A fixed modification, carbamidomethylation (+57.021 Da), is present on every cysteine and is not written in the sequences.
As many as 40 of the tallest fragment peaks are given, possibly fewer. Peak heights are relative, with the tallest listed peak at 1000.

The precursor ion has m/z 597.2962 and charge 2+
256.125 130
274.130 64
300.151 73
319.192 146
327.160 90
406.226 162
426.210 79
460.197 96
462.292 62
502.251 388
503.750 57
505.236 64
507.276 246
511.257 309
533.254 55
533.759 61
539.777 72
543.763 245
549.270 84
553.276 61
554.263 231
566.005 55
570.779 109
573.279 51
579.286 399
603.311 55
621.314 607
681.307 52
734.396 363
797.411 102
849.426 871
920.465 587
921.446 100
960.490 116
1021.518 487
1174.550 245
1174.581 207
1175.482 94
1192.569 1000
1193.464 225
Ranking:
1. ATTADLNTSTAK (confident, 99%)
Molecular formula: C48H84N14O21
Error: -13.1 ppm
Bonds covered: 8 of 11
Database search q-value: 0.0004
Observed mass: 1192.578 Da
Peak identities:
ion	m/z
y3+	319.192
y4+	406.226
y5+	507.276
y6+	621.314
y7+	734.396
y8+	849.426
y9+	920.465
y10+	1021.518
y10++	511.257
b5+	460.197
b6+	573.279
y6-H2O+	603.311
y10-H2O++	502.251
y11-NH3++	553.276
b3-H2O+	256.125
b4-H2O+	327.160
int. ADL	300.151

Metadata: Proteolysis was carried out with trypsin.